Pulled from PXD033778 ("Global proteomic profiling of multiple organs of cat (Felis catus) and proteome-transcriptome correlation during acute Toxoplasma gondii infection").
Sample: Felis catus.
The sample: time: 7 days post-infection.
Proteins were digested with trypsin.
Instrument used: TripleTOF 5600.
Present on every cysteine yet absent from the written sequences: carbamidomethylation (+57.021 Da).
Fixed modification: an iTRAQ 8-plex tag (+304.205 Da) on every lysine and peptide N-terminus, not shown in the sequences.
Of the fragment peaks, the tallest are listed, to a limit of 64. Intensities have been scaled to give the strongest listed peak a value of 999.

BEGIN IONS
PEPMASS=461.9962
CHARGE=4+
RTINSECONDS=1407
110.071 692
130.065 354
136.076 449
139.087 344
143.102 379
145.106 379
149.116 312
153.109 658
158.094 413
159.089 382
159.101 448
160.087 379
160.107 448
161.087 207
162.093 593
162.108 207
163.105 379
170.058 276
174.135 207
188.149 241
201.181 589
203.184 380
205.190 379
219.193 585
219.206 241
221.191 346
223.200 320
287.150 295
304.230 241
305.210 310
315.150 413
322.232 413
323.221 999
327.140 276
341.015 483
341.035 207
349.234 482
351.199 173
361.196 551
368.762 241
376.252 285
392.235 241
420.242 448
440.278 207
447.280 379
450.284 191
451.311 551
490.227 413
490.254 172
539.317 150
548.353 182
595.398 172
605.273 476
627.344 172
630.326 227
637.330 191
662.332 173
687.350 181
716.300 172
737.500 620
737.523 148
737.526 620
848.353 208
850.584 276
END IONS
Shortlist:
- KLM[Oxidation]NEDEWR (90%)
Formula: C66[13C]14H129N21[15N]2O24S; Monoisotopic mass: 1843.9712 Da; Precursor mass error: -8.4 ppm; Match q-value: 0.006
Assignments: 361.196 y2 | 605.273 y4 | 848.353 y6 | 737.523 b1 | 850.584 b2 | 158.094 y1-NH3 | 716.300 y5-H2O | 159.089 W immonium